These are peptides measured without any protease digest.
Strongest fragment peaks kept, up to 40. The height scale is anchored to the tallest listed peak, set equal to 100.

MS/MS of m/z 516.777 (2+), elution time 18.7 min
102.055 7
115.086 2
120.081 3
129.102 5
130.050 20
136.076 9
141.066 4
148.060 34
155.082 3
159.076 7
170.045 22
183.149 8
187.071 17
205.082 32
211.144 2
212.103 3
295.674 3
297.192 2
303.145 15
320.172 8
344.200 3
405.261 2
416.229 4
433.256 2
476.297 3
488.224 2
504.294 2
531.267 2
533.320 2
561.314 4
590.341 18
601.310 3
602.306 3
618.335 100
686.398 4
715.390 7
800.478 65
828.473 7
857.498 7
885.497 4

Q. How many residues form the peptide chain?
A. Residue count: 10.

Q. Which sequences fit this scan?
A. YRIAGGPLGE - 0.99

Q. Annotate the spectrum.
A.
102.06  imm E
130.05  y1-H2O
136.08  imm Y
148.06  y1
155.08  int. GP
183.15  int. PL-CO
187.07  y2-H2O
205.08  y2
211.14  int. PL
212.10  int. GGP
303.15  b2-NH3
320.17  b2
405.26  a3
416.23  b3-NH3
433.26  b3
476.30  a4
504.29  b4
533.32  a5
561.31  b5
590.34  a6
601.31  b6-NH3
618.34  b6
715.39  b7
800.48  a8
828.47  b8
857.50  a9
885.50  b9

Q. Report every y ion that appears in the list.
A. y1 and y2.

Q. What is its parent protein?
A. Chlorophyll a-b binding protein, chloroplastic (CARCAB1, O81391, Medicago sativa), residues 175 to 184; number of other genes with the same peptide: 11.

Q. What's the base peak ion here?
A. The signal at m/z 618.335 corresponds to b6, namely the first 6 residues (YRIAGG), charge 1+.